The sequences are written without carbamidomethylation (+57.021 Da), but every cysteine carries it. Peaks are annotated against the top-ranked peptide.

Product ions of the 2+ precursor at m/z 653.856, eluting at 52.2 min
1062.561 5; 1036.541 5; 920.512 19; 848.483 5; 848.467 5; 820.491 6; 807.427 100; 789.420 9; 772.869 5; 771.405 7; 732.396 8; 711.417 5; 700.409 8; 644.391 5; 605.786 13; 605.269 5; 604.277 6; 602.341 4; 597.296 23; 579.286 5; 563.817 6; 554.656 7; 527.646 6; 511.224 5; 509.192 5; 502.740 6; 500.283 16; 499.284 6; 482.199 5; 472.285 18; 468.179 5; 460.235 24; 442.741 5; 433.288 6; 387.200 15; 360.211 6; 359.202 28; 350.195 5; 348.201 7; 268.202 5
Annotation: int. PIH 348.201 | a4 359.202 | b4 387.200 | y5 460.235 | a5 472.285 | b5 500.283 | b11-H2O(2+) 563.817 | y6-H2O 579.286 | y6 597.296 | y8-H2O 789.420 | y8 807.427 | y9 920.512
Peptide: FGS[Dehydrated]LLPIHPVTSG
Conf.: doubtful
Lower-ranked matches: n/a

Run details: The sample: organism: Macaca fascicularis; material: sperm. Digest: trypsin. The instrument in this experiment was timsTOF Pro.